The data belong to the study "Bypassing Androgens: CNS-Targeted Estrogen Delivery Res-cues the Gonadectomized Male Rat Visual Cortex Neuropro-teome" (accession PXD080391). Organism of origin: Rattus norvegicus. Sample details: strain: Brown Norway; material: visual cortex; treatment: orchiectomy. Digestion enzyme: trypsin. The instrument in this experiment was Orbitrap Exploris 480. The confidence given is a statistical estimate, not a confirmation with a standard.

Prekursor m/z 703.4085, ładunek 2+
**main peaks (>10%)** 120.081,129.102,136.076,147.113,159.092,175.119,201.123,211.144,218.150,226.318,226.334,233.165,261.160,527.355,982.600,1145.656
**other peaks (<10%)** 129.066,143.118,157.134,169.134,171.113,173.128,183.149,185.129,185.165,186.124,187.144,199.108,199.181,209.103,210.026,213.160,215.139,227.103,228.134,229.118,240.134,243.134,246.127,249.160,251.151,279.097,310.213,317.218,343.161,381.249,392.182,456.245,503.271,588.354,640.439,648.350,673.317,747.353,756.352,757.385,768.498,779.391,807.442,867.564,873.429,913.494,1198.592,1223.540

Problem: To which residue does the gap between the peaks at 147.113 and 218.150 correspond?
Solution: Delta = 71.037; match: alanine (A) (residue mass 71.037).

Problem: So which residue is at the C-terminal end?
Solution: The residue is lysine (K).

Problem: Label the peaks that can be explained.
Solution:
  120.081 immonium F
  129.102 y1-H2O
  136.076 immonium Y
  143.118 internal VA-CO
  147.113 y1
  171.113 internal VA
  183.149 internal LP-CO
  185.165 internal IV-CO
  201.123 y2-NH3
  211.144 internal LP
  213.160 internal IV
  218.150 y2
  228.134 internal VQ
  233.165 a2
  261.160 b2
  279.097 internal YD
  310.213 internal PIV
  317.218 y3
  343.161 internal DVQ
  381.249 internal PIVA
  392.182 internal LYD
  456.245 internal DVQL
  527.355 y5
  640.439 y6
  768.498 y7
  867.564 y8
  982.600 y9
  1145.656 y10

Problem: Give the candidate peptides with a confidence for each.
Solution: FLYDVQLPIVAK
Estimated probability: 99%
Other candidates: none

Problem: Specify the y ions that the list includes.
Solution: y1, y2, y3, y5, y6, y7, y8, y9 and y10.

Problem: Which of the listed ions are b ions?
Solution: b2.

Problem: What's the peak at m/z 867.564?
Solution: m/z 867.564 corresponds to y8, i.e. the last 8 residues (VQLPIVAK), charge 1+.

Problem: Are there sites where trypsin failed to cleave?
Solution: The peptide contains none.